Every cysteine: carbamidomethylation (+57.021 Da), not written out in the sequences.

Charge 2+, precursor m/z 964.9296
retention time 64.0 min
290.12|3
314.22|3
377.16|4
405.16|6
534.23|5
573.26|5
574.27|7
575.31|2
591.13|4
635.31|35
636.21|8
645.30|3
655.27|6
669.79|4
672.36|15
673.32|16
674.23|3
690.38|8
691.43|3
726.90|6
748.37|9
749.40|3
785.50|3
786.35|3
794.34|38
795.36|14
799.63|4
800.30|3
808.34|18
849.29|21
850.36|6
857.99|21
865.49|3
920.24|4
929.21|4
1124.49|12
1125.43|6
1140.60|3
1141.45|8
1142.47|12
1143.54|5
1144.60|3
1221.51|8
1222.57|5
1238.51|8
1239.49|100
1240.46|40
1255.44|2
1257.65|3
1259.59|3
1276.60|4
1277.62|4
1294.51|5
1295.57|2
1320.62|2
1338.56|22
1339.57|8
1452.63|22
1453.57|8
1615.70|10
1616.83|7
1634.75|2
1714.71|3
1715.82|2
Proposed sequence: TIVYNVN[+0.9840]CDTITEDDR
Estimated confidence: favoured
What each peak is:
- 1239.49: y10
- 1240.46: y10 isotope
- 635.31: y5
- 1452.63: y12
- 1338.56: y11
- 849.29: y7
- 857.99: y14 2+
- 808.34: y13 2+
- 673.32: b6-NH3
- 672.36: b6-H2O
- 1124.49: y9
- 1615.70: y13
- 748.37: y6
- 1453.57: y12 isotope
- 690.38: b6
- 1221.51: y10-H2O
- 1339.57: y11 isotope
- 636.21: y5 isotope
- 1616.83: y13 isotope
- 574.27: b5-NH3
- 405.16: y3
- 1125.43: y9 isotope
- 850.36: y7 isotope
- 726.90: y12 2+
- 1294.51: b11
- 573.26: b5-H2O
- 534.23: y4
- 669.79: y11 2+
- 1276.60: b11-H2O
- 674.23: b6-NH3 isotope
- 749.40: y6 isotope
- 1714.71: y14
- 290.12: y2
- 691.43: b6 isotope
- 314.22: b3
- 575.31: b5-NH3 isotope
- 1295.57: b11 isotope
- 1320.62: y11-H2O
- 1715.82: y14 isotope

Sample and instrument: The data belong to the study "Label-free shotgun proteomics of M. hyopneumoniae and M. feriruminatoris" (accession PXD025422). Species in the dataset: Mesomycoplasma hyopneumoniae 232 and Mycoplasma feriruminatoris. Sample conditions: strain: 232; material: cells; medium: Hayflick medium without glucose with 0.5% sodium pyruvate; time: 48 h growth. Protease used: trypsin. The instrument in this experiment was LTQ Orbitrap Velos; ions were fragmented by CID. Low-resolution MS/MS; allow 0.5 m/z on fragment masses.